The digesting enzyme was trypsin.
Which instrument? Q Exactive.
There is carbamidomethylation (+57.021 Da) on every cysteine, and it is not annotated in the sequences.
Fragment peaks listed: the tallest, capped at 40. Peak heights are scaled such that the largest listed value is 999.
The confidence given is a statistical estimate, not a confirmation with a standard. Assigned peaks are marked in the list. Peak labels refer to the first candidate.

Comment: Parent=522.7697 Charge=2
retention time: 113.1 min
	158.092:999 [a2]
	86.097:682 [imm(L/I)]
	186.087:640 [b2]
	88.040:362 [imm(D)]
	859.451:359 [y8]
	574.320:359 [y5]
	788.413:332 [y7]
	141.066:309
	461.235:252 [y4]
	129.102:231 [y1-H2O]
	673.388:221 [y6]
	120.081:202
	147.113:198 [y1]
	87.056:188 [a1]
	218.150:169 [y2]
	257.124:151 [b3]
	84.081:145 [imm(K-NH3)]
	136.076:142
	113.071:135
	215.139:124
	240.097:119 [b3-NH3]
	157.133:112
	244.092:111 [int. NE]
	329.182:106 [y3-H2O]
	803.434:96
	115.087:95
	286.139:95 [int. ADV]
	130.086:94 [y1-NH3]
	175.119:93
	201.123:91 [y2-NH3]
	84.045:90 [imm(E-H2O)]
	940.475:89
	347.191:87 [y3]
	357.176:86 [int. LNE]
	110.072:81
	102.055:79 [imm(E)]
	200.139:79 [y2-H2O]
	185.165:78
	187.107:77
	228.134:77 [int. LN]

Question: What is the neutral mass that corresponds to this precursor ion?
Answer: The calculation (m/z − 1.00728) × 2 returns 1043.525 Da.

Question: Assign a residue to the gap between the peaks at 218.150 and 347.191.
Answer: The residue mass of glutamate (E) is 129.043, which matches the gap of 129.041.

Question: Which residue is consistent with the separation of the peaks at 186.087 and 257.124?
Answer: The gap is 71.037, which matches alanine (A), residue mass 71.037.

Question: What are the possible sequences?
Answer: NAADVLNEAK (confidence 0.99)

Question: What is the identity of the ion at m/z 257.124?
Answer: m/z 257.124 represents b3, namely the first 3 residues (NAA), charge 1+.

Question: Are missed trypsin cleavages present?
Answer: None were missed.

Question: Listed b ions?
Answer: b2 and b3.

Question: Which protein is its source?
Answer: Nebulin isoform X1 (neb, A0AC58GGB3), residues 3899 to 3908.